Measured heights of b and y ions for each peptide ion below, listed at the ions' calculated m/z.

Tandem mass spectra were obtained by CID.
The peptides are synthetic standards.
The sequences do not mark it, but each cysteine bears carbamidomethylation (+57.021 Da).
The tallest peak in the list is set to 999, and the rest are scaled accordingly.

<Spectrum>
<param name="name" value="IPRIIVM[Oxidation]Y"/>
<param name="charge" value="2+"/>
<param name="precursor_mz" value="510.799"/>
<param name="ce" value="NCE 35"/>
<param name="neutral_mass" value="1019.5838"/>
<mz>182.081 211.144 329.117 346.745 367.245 405.731 420.262 428.185 454.257 480.329 541.269 593.413 654.353 692.482 810.454 839.517 907.507</mz>
<intensity>120 10 480 30 40 20 999 320 190 70 20 370 30 779 50 350 80</intensity>
<label>"y1" "b2" "y2" "b6(2+)" "b3" "y6(2+)" "b7(2+)" "y3" "y7(2+)" "b4" "y4" "b5" "y5" "b6" "y6" "b7" "y7"</label>
</Spectrum>

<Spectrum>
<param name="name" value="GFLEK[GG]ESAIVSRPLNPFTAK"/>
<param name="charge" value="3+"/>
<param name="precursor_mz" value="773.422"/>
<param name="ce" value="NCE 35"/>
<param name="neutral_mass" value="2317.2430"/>
<mz>318.181 319.198 447.224 522.303 563.319 565.819 615.354 671.896 677.362 689.362 707.414 716.383 750.930 815.452 818.404 821.452 878.473 887.499 905.436 936.521 976.473 1001.042 1051.057 1057.584 1086.576 1089.557 1188.626</mz>
<intensity>68 45 68 68 68 136 250 227 23 204 204 114 477 999 114 23 45 136 68 659 45 500 45 136 23 68 45</intensity>
<label>"b3" "y3" "b4" "y9(2+)" "y5" "y10(2+)" "y11(2+)" "y12(2+)" "y6" "b5" "y13(2+)" "b12(2+)" "y14(2+)" "y15(2+)" "b6" "b14(2+)" "b15(2+)" "y8" "b7" "y16(2+)" "b8" "y17(2+)" "b18(2+)" "y18(2+)" "b19(2+)" "b9" "b10"</label>
</Spectrum>

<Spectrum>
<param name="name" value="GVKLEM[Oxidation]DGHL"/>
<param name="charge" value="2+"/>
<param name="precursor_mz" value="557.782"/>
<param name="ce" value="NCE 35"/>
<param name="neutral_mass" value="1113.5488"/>
<mz>269.161 285.192 294.626 326.182 337.681 359.147 395.194 398.276 415.689 423.705 441.209 479.737 492.234 527.319 529.271 588.245 674.354 717.287 789.381 830.371 846.403 958.466 983.461</mz>
<intensity>64 53 11 181 11 21 53 276 96 96 149 999 839 340 191 202 74 436 287 606 85 255 21</intensity>
<label>"y2" "b3" "y5(2+)" "y3" "b6(2+)" "y6(2+)" "b7(2+)" "b4" "y7(2+)" "b8(2+)" "y4" "y8(2+)" "b9(2+)" "b5" "y9(2+)" "y5" "b6" "y6" "b7" "y7" "b8" "y8" "b9"</label>
</Spectrum>

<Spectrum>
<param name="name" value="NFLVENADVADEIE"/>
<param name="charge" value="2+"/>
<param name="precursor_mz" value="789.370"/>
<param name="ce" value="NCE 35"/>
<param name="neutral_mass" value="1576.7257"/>
<mz>261.145 262.119 375.203 390.187 474.271 505.214 576.251 603.314 675.320 717.357 861.384 903.421 975.427 1002.489 1073.526 1104.469 1188.553 1203.538 1316.622 1317.596 1430.680</mz>
<intensity>161 32 161 64 193 193 483 258 226 258 193 161 226 999 354 709 97 161 483 548 161</intensity>
<label>"y2" "b2" "b3" "y3" "b4" "y4" "y5" "b5" "y6" "b6" "y8" "b8" "y9" "b9" "b10" "y10" "b11" "y11" "y12" "b12" "b13"</label>
</Spectrum>

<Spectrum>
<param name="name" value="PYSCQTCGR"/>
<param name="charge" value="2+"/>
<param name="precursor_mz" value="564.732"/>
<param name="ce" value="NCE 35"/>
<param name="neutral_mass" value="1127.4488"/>
<mz>175.119 232.140 247.113 261.123 311.142 348.155 391.158 392.171 434.674 493.219 508.186 516.205 621.277 636.245 737.292 781.308 868.340 897.323 954.344 1031.403</mz>
<intensity>42 53 11 252 21 179 84 126 74 294 168 526 326 95 53 294 999 21 21 105</intensity>
<label>"y1" "y2" "y4(2+)" "b2" "y5(2+)" "b3" "y6(2+)" "y3" "y7(2+)" "y4" "b4" "y8(2+)" "y5" "b5" "b6" "y6" "y7" "b7" "b8" "y8"</label>
</Spectrum>

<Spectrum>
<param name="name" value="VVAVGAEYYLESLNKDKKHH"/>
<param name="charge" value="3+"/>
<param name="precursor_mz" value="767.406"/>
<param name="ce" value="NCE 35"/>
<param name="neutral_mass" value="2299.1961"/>
<mz>270.181 369.250 837.934 902.455 937.973 966.484 1004.541 1016.018 1051.537 1065.562 1101.071</mz>
<intensity>30 20 50 60 110 669 20 270 999 20 30</intensity>
<label>"b3" "b4" "y13(2+)" "y14(2+)" "y15(2+)" "y16(2+)" "b18(2+)" "y17(2+)" "y18(2+)" "b10" "y19(2+)"</label>
</Spectrum>

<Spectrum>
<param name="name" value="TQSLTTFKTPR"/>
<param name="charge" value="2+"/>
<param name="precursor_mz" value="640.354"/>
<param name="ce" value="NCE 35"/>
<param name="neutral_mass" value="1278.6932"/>
<mz>230.114 272.172 317.146 373.219 375.219 425.743 430.230 454.248 482.285 501.314 504.772 525.801 531.277 553.298 589.830 632.325 648.383 749.430 779.393 850.478 907.488 963.562 1008.536 1050.594 1105.589</mz>
<intensity>144 132 72 241 24 72 36 12 60 169 24 626 36 36 120 999 180 301 36 541 36 169 96 541 36</intensity>
<label>"b2" "y2" "b3" "y3" "y6(2+)" "y7(2+)" "b4" "b8(2+)" "y8(2+)" "y4" "b9(2+)" "y9(2+)" "b5" "b10(2+)" "y10(2+)" "b6" "y5" "y6" "b7" "y7" "b8" "y8" "b9" "y9" "b10"</label>
</Spectrum>

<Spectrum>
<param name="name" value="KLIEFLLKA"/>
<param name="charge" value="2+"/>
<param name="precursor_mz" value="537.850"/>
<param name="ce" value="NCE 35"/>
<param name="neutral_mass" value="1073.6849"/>
<mz>218.150 242.186 242.660 331.234 355.270 444.318 473.802 484.313 493.326 591.386 631.381 720.429 744.465 833.513 857.549 946.597 985.644</mz>
<intensity>150 140 20 80 90 60 20 100 90 150 80 190 240 460 999 420 10</intensity>
<label>"y2" "b2" "b4(2+)" "y3" "b3" "y4" "y8(2+)" "b4" "b8(2+)" "y5" "b5" "y6" "b6" "y7" "b7" "y8" "b8"</label>
</Spectrum>